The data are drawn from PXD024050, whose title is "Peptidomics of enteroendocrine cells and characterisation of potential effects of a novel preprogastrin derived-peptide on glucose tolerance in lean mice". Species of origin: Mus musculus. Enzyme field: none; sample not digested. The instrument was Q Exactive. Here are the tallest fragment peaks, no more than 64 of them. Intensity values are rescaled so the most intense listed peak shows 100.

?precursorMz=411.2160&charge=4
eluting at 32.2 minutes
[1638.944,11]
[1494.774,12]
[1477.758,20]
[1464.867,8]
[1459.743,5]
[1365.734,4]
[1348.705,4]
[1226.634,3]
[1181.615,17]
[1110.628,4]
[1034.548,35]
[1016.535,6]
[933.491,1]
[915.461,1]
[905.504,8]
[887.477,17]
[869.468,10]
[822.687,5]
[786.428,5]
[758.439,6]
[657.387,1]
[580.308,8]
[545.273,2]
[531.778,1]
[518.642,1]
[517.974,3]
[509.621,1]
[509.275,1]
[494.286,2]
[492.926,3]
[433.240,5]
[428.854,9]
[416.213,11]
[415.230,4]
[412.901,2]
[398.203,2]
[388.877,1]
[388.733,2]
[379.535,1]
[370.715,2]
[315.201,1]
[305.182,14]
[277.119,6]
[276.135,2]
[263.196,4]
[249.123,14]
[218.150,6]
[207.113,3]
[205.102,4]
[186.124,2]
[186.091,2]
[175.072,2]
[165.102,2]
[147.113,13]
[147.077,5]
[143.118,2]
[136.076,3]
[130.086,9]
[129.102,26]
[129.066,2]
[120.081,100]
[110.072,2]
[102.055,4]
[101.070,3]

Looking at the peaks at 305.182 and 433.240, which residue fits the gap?
Here the gap is 128.058, a match for glutamine (Q) with its residue mass of 128.059.

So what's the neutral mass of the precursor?
The neutral mass is 1640.835 Da, from (m/z − 1.00728) × 4.

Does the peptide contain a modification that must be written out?
No, there is none to report.

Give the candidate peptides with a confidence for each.
FEEMRKAGIFQSAK - very high

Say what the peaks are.
imm Q 101.07, imm E 102.06, imm F 120.08, int. AG 129.07, y1-H2O 129.10, y1-NH3 130.09, y1 147.11, y2 218.15, a2 249.12, int. FQ 276.14, b2 277.12, y3 305.18, y11 3+ 412.90, y4-H2O 415.23, y4-NH3 416.21, y4 433.24, b9 2+ 531.78, y5 580.31, y12-NH3 1348.71, y12 1365.73, y13-NH3 1477.76, y13 1494.77

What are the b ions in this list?
b2 and b9.

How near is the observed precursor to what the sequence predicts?
The calculated value is m/z 411.2159, and the resulting error is +0.3 ppm.

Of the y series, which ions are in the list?
y1, y2, y3, y4, y5, y11, y12 and y13.